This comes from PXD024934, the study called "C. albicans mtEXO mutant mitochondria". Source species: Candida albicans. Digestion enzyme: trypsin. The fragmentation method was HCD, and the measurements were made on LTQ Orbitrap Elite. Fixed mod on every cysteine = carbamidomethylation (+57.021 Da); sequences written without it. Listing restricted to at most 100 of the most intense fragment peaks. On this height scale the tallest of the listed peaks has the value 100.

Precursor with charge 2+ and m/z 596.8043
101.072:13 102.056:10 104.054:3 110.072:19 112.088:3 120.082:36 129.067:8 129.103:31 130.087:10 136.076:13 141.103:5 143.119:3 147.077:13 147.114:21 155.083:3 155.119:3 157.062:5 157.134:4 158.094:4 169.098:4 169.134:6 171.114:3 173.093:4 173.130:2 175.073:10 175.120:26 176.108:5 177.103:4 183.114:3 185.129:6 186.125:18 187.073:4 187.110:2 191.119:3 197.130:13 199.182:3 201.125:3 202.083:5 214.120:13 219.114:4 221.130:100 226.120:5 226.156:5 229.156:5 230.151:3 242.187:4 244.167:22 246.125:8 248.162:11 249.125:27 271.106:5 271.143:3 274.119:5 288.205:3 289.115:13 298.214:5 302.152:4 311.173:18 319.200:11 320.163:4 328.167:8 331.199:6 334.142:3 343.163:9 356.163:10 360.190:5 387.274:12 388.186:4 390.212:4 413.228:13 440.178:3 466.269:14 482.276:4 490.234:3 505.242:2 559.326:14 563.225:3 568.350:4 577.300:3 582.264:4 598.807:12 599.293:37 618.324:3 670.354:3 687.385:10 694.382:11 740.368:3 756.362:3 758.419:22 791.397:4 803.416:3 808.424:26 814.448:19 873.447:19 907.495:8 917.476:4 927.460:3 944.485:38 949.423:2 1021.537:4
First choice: TFADAQGDVLR
How sure: 0.99
Modified residues: none | Elemental formula: C51H81N15O18 | Monoisotopic mass: 1191.5884 Da | Error: +4.7 ppm | Bonds covered: 8 of 10 | From protein: methylmalonate-semialdehyde dehydrogenase (CoA acylating) (ALD6, A0A1D8PM94) | Taxon: Candida albicans | Neutral mass: 1191.594 Da
Marked peaks: 101.072 -> imm Q | 112.088 -> imm R-17 | 120.082 -> imm F | 158.094 -> y1-17 | 175.120 -> y1 | 221.130 -> a2 | 249.125 -> b2 | 288.205 -> y2 | 302.152 -> b3-18 | 320.163 -> b3 | 334.142 -> FAD internal | 387.274 -> y3 | 559.326 -> y5 | 670.354 -> y6-17 | 687.385 -> y6 | 758.419 -> y7 | 873.447 -> y8 | 927.460 -> y9-17 | 944.485 -> y9